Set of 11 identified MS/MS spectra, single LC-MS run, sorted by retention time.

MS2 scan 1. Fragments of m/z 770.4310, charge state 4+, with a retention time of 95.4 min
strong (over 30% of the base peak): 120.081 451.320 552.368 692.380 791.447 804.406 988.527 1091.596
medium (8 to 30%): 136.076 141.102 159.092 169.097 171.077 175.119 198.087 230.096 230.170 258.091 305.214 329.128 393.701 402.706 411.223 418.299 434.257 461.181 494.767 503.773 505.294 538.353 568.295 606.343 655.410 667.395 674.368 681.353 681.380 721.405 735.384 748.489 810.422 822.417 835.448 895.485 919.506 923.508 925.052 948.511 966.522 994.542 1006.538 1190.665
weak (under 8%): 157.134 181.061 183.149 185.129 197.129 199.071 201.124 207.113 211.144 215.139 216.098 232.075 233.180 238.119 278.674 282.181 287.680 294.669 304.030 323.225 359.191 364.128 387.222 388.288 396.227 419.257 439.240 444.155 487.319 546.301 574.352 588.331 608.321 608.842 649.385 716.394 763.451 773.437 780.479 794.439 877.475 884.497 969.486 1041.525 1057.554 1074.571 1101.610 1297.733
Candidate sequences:
* [TMTpro]-EATESFATSPLSYRPVAIALDTK[TMTpro] selected as M+3	0.90
Fragment matches: 451.320 = y1, 552.368 = y2, 667.395 = y3, 780.479 = y4, 434.257 = b1, 505.294 = b2, 606.343 = b3, 735.384 = b4, 822.417 = b5, 969.486 = b6, 649.385 = y3-H2O, 763.451 = y4-NH3, 588.331 = b3-H2O, 804.406 = b5-H2O, 120.081 = immonium F, 136.076 = immonium Y, 305.214 = tag ion

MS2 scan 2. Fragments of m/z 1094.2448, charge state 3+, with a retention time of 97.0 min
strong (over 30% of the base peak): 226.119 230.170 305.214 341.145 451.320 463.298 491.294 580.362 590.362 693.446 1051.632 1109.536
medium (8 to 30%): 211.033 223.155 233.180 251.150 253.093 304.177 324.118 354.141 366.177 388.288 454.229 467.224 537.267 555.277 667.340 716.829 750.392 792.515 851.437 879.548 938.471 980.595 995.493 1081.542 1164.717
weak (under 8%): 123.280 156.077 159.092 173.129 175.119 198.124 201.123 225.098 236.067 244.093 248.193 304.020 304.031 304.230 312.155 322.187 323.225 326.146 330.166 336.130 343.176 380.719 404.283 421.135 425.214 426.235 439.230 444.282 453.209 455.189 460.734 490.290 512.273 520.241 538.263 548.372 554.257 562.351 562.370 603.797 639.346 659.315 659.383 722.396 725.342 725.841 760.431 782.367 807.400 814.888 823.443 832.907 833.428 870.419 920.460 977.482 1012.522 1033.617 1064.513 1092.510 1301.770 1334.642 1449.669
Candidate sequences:
* [TMTpro]-WVC[Carbamidomethyl]TSGNPQDLTVTDHLATSVLEK[TMTpro] selected as M+1	0.99
Fragment matches: 451.320 = y1, 580.362 = y2, 693.446 = y3, 792.515 = y4, 879.548 = y5, 980.595 = y6, 1051.632 = y7, 1164.717 = y8, 1301.770 = y9, 491.294 = b1, 590.362 = b2, 750.392 = b3, 851.437 = b4, 938.471 = b5, 995.493 = b6, 1109.536 = b7, 1334.642 = b9, 1449.669 = b10, 562.351 = y2-H2O, 1033.617 = y7-H2O, 833.428 = b4-H2O, 920.460 = b5-H2O, 977.482 = b6-H2O, 1092.510 = b7-NH3, 463.298 = a1, 562.370 = a2, 722.396 = a3, 823.443 = a4, 1081.542 = a7, 173.129 = int(TV-CO), 198.124 = int(PQ-CO), 201.123 = int(TV), 223.155 = int(HL-CO), 225.098 = int(DH-CO), 226.119 = int(PQ), 244.093 = int(QD), 251.150 = int(HL), 253.093 = int(DH), 312.155 = int(DLT-H2O), 322.187 = int(HLA), 330.166 = int(DLT), 336.130 = int(TDH-H2O), 341.145 = int(PQD), 354.141 = int(TDH), 366.177 = int(DHL), 453.209 = int(VTDH), 454.229 = int(PQDL), 455.189 = int(NPQD), 467.224 = int(TDHL), 555.277 = int(PQDLT), 159.092 = immonium W, 305.214 = tag ion

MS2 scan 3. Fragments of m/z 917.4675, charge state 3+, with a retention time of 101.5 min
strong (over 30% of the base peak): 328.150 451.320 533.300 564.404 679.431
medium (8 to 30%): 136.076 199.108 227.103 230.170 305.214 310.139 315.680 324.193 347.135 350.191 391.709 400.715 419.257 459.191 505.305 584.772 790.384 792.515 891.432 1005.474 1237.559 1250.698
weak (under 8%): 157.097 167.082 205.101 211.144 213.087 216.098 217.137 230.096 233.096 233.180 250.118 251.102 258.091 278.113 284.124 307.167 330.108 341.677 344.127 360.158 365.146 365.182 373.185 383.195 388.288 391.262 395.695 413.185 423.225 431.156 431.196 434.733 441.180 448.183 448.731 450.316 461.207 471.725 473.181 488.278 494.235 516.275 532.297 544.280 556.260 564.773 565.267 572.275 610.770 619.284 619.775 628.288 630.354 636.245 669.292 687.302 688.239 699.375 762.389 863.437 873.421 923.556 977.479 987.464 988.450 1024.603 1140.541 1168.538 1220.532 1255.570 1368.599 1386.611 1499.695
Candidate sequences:
* [TMTpro]-NNPC[Carbamidomethyl]TNYSMLPETMIDLK[TMTpro] selected as M+1	0.99
Fragment matches: 451.320 = y1, 564.404 = y2, 679.431 = y3, 792.515 = y4, 923.556 = y5, 1024.603 = y6, 1250.698 = y8, 419.257 = b1, 533.300 = b2, 630.354 = b3, 790.384 = b4, 891.432 = b5, 1005.474 = b6, 1168.538 = b7, 1255.570 = b8, 1386.611 = b9, 1499.695 = b10, 516.275 = b2-NH3, 873.421 = b5-H2O, 987.464 = b6-H2O, 988.450 = b6-NH3, 1237.559 = b8-H2O, 1368.599 = b9-H2O, 391.262 = a1, 505.305 = a2, 762.389 = a4, 863.437 = a5, 977.479 = a6, 1140.541 = a7, 199.108 = int(PE-CO), 205.101 = int(TM-CO), 211.144 = int(LP), 216.098 = int(TN), 227.103 = int(PE), 230.096 = int(PC[Carbamidomethyl]-CO), 233.096 = int(TM), 250.118 = int(NY-CO), 251.102 = int(YS), 258.091 = int(PC[Carbamidomethyl]), 278.113 = int(NY), 310.139 = int(PET-H2O), 328.150 = int(PET), 347.135 = int(NYS-H2O), 360.158 = int(MID), 365.146 = int(NYS), 459.191 = int(PETM), 461.207 = int(TMID), 473.181 = int(NPC[Carbamidomethyl]T), 572.275 = int(PETMI), 636.245 = int(PC[Carbamidomethyl]TNY), 687.302 = int(PETMID), 136.076 = immonium Y, 305.214 = tag ion

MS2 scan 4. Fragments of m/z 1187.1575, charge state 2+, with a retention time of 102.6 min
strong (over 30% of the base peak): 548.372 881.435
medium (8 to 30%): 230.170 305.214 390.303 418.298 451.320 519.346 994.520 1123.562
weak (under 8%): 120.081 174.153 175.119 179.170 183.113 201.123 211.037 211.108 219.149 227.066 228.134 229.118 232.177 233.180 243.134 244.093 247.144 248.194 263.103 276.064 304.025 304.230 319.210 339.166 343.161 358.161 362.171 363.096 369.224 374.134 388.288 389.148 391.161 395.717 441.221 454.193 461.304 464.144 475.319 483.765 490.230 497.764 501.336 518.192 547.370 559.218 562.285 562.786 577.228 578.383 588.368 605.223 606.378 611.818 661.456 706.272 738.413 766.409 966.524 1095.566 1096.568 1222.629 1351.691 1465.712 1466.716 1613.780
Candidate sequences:
* [TMTpro]-ITSC[Carbamidomethyl]DIEVQDFVIPK[TMTpro] selected as M+1	0.99
Fragment matches: 451.320 = y1, 548.372 = y2, 661.456 = y3, 418.298 = b1, 519.346 = b2, 606.378 = b3, 766.409 = b4, 881.435 = b5, 994.520 = b6, 1123.562 = b7, 1222.629 = b8, 1465.712 = b10, 501.336 = b2-H2O, 588.368 = b3-H2O, 390.303 = a1, 578.383 = a3, 738.413 = a4, 966.524 = a6, 1095.566 = a7, 201.123 = int(DI-CO), 219.149 = int(FV-CO), 228.134 = int(VQ), 229.118 = int(DI), 243.134 = int(IE), 244.093 = int(QD), 247.144 = int(FV), 263.103 = int(DF), 276.064 = int(C[Carbamidomethyl]D), 343.161 = int(VQD), 358.161 = int(DIE), 362.171 = int(DFV), 363.096 = int(SC[Carbamidomethyl]D), 389.148 = int(C[Carbamidomethyl]DI), 391.161 = int(QDF), 464.144 = int(TSC[Carbamidomethyl]D), 490.230 = int(VQDF), 518.192 = int(C[Carbamidomethyl]DIE), 120.081 = immonium F, 305.214 = tag ion, 1096.568 = a7 M+1, 1466.716 = b10 M+1

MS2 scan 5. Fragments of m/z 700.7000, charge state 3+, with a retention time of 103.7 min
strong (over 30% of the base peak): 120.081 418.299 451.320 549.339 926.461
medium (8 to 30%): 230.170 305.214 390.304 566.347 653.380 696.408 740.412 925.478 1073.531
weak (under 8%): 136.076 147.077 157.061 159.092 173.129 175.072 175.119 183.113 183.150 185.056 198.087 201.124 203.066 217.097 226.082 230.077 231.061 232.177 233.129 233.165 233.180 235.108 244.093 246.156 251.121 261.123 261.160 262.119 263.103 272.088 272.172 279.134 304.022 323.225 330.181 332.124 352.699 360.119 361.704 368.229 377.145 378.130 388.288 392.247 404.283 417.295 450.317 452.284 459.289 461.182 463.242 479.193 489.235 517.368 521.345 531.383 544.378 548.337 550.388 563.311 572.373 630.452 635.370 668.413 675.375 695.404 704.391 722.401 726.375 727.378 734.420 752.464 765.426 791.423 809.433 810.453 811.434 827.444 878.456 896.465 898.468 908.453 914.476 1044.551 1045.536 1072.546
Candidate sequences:
* [TMTpro]-LMFN[Deamidated]DFLSSSSDK[TMTpro]	0.95
Fragment matches: 451.320 = y1, 566.347 = y2, 653.380 = y3, 740.412 = y4, 827.444 = y5, 914.476 = y6, 418.299 = b1, 549.339 = b2, 696.408 = b3, 811.434 = b4, 926.461 = b5, 1073.531 = b6, 548.337 = y2-H2O, 635.370 = y3-H2O, 722.401 = y4-H2O, 361.704 = y4-H2O^2, 809.433 = y5-H2O, 896.465 = y6-H2O, 908.453 = b5-H2O, 390.304 = a1, 521.345 = a2, 668.413 = a3, 898.468 = a5, 1045.536 = a6, 147.077 = int(SS-CO), 157.061 = int(SS-H2O), 173.129 = int(LS-CO), 175.072 = int(SS), 183.113 = int(LS-H2O), 185.056 = int(SD-H2O), 201.124 = int(LS), 203.066 = int(SD), 231.061 = int(N[Deamidated]D), 233.165 = int(FL-CO), 235.108 = int(FN[Deamidated]-CO), 261.160 = int(FL), 263.103 = int(FN[Deamidated]), 378.130 = int(FN[Deamidated]D), 120.081 = immonium F, 305.214 = tag ion

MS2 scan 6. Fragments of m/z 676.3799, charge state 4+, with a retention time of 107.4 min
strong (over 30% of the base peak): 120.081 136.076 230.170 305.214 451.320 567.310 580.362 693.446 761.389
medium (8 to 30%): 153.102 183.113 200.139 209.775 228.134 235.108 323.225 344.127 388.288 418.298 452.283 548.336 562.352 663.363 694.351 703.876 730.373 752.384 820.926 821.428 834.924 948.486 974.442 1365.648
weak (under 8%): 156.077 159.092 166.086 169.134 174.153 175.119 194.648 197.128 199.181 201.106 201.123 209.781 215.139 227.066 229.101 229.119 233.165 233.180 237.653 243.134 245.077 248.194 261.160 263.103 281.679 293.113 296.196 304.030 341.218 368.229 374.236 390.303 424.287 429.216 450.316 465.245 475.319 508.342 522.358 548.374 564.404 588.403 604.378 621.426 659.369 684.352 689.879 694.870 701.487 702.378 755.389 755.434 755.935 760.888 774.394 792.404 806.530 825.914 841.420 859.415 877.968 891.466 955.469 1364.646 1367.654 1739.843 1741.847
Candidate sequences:
* [TMTpro]-FDYEDK[TMTpro]DFLNLIEK[TMTpro] selected as M+1	0.99
Fragment matches: 451.320 = y1, 580.362 = y2, 693.446 = y3, 806.530 = y4, 452.283 = b1, 567.310 = b2, 730.373 = b3, 859.415 = b4, 974.442 = b5, 703.876 = b6^2, 761.389 = b7^2, 834.924 = b8^2, 891.466 = b9^2, 948.486 = b10^2, 562.352 = y2-H2O, 281.679 = y2-H2O^2, 694.870 = b6-H2O^2, 752.384 = b7-H2O^2, 825.914 = b8-H2O^2, 424.287 = a1, 702.378 = a3, 200.139 = int(LN-CO), 215.139 = int(IE-CO), 227.066 = int(ED-H2O), 228.134 = int(LN), 233.165 = int(FL-CO), 235.108 = int(DF-CO), 243.134 = int(IE), 245.077 = int(ED), 261.160 = int(FL), 263.103 = int(DF), 293.113 = int(YE), 341.218 = int(LNL), 548.336 = int(DK[TMTpro]), 663.363 = int(DK[TMTpro]D), 792.404 = int(EDK[TMTpro]D), 120.081 = immonium F, 136.076 = immonium Y, 305.214 = tag ion

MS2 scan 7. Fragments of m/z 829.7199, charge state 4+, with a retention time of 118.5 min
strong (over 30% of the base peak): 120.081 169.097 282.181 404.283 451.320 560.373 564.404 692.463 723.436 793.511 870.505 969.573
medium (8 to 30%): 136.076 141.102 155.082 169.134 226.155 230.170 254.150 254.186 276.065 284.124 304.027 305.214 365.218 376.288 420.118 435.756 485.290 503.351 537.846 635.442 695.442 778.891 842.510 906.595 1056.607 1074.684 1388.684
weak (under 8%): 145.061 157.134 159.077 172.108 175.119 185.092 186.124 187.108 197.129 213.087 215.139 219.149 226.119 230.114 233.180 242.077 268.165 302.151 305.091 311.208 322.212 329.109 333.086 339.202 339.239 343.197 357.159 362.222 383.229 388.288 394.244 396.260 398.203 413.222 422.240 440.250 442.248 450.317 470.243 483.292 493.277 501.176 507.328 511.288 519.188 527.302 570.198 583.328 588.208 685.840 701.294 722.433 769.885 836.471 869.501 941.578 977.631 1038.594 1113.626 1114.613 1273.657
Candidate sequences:
* [TMTpro]-VVGYFVSGC[Carbamidomethyl]DPAIM[Oxidation]GIGPVPAITGALK[TMTpro] selected as M+2	0.90
Fragment matches: 451.320 = y1, 564.404 = y2, 635.442 = y3, 692.463 = y4, 793.511 = y5, 906.595 = y6, 977.631 = y7, 1074.684 = y8, 537.846 = y8^2, 404.283 = b1, 503.351 = b2, 560.373 = b3, 723.436 = b4, 870.505 = b5, 969.573 = b6, 1056.607 = b7, 1113.626 = b8, 1273.657 = b9, 1388.684 = b10, 1038.594 = b7-H2O, 376.288 = a1, 695.442 = a4, 842.510 = a5, 941.578 = a6, 141.102 = int(PA-CO), 145.061 = int(SG), 155.082 = int(GP), 159.077 = int(TG), 169.097 = int(PA), 169.134 = int(PV-CO), 185.092 = int(DP-CO), 187.108 = int(VS), 197.129 = int(PV), 213.087 = int(DP), 215.139 = int(IT), 230.114 = int(TGA), 254.150 = int(GPV), 268.165 = int(IGP), 276.065 = int(C[Carbamidomethyl]D), 282.181 = int(PAI), 284.124 = int(DPA), 305.091 = int(SGC[Carbamidomethyl]), 333.086 = int(GC[Carbamidomethyl]D), 343.197 = int(AITG), 365.218 = int(PVPA), 383.229 = int(PAIT), 420.118 = int(SGC[Carbamidomethyl]D), 440.250 = int(PAITG), 511.288 = int(PAITGA), 120.081 = immonium F, 136.076 = immonium Y, 305.214 = tag ion

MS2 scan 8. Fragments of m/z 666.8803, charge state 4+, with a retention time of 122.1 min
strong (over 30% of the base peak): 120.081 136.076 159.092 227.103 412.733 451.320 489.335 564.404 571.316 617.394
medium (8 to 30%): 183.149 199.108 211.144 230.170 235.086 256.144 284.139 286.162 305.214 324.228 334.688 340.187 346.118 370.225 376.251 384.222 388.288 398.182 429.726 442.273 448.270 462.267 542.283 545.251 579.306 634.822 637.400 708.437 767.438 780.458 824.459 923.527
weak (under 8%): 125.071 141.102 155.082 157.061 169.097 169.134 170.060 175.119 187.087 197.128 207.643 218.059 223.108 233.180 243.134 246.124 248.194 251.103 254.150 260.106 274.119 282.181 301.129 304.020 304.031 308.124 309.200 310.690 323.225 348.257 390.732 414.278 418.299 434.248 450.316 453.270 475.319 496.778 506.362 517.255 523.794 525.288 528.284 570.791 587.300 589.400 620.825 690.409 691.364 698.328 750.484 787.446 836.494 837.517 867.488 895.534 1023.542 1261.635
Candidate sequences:
* [TMTpro]-ALQYSSSYGIPELLSWLK[TMTpro] selected as M+1	0.99
Fragment matches: 451.320 = y1, 564.404 = y2, 750.484 = y3, 837.517 = y4, 376.251 = b1, 489.335 = b2, 617.394 = b3, 780.458 = b4, 867.488 = b5, 1261.635 = b9, 1023.542 = b7-H2O, 348.257 = a1, 589.400 = a3, 308.124 = int(SYG), 340.187 = int(IPE), 453.270 = int(IPEL), 136.076 = immonium Y, 159.092 = immonium W, 305.214 = tag ion

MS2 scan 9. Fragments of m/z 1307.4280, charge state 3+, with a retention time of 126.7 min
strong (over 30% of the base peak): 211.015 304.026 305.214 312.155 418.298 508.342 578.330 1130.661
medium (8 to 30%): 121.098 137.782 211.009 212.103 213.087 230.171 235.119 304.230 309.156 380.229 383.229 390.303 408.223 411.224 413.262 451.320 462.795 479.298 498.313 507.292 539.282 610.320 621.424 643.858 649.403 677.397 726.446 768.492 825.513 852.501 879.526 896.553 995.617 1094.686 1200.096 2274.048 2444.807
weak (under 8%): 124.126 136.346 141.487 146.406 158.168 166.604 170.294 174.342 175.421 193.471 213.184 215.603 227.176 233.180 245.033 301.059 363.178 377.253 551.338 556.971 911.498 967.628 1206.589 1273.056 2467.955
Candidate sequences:
* [TMTpro]-LPPNVVAVPDVVQAATGADILVFVVPHQFIGK[TMTpro] selected as M+1	0.90
Fragment matches: 451.320 = y1, 508.342 = y2, 621.424 = y3, 768.492 = y4, 896.553 = y5, 1130.661 = y7, 418.298 = b1, 726.446 = b4, 825.513 = b5, 995.617 = b7, 1094.686 = b8, 879.526 = y5-NH3, 390.303 = a1, 967.628 = a7, 309.156 = int(PPN), 312.155 = int(VPD), 363.178 = int(PHQ), 408.223 = int(PPNV), 411.224 = int(VPDV), 507.292 = int(PPNVV), 539.282 = int(PDVVQ), 578.330 = int(PPNVVA), 610.320 = int(PDVVQA), 305.214 = tag ion

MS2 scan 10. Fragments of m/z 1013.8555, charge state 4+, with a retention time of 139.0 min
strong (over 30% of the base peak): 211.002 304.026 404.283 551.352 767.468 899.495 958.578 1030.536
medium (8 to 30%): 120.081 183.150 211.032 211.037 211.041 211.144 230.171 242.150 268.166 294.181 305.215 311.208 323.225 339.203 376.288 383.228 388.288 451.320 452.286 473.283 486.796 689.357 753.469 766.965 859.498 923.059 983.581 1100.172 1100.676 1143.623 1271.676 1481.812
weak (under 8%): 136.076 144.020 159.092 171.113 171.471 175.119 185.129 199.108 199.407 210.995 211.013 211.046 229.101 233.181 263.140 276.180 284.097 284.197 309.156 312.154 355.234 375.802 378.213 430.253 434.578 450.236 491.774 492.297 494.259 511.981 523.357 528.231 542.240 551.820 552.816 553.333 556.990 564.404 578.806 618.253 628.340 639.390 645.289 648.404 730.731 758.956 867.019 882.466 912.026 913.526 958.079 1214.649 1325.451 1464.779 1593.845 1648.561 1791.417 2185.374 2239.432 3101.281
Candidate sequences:
* [TMTpro]-VFPPNLEK[TMTpro]PTLAIIGLIQP[Oxidation]LGAIMPISELQGR selected as M+2	0.85
Fragment matches: 175.119 = y1, 473.283 = y4, 689.357 = y6, 899.495 = y8, 1030.536 = y9, 1143.623 = y10, 1214.649 = y11, 1271.676 = y12, 404.283 = b1, 551.352 = b2, 648.404 = b3, 859.498 = b5, 767.468 = b8^2, 923.059 = b11^2, 958.578 = b12^2, 1100.172 = b15^2, 882.466 = y8-NH3, 758.956 = b8-NH3^2, 376.288 = a1, 523.357 = a2, 171.113 = int(IG), 183.150 = int(PI-CO), 185.129 = int(LA), 199.108 = int(PT), 211.144 = int(PI), 229.101 = int(MP), 242.150 = int(IQ), 284.197 = int(IIG), 309.156 = int(PPN), 355.234 = int(LIQ), 383.228 = int(PTLA), 983.581 = int(PPNLEK[TMTpro]), 120.081 = immonium F, 305.215 = tag ion, 1100.676 = b15^2 M+1

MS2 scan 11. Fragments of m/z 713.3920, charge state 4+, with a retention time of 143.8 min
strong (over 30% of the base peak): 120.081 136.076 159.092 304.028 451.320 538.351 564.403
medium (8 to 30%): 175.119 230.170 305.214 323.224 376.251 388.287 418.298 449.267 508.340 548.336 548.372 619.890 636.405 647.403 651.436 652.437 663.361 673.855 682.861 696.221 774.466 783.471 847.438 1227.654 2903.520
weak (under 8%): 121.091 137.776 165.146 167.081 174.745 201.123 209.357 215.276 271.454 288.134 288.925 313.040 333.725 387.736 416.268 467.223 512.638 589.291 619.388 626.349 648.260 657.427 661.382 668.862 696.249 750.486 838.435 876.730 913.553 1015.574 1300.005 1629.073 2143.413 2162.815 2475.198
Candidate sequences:
* [TMTpro]-AFIFIDESHITDAFTWLSK[TMTpro] selected as M+1	0.99
Fragment matches: 451.320 = y1, 538.351 = y2, 651.436 = y3, 376.251 = b1, 636.405 = b3, 783.471 = b4, 1227.654 = b8, 682.861 = b9^2, 847.438 = b12^2, 673.855 = b9-H2O^2, 838.435 = b12-H2O^2, 467.223 = int(ESHI), 120.081 = immonium F, 159.092 = immonium W, 305.214 = tag ion, 652.437 = y3 M+1

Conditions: Derived from Rattus norvegicus. Experimental condition: strain: Wistar (RjHan:WI), male; material: liver; fraction: 1. Digestion: trypsin. Instrument used: Q Exactive HF. Fragmentation used: HCD.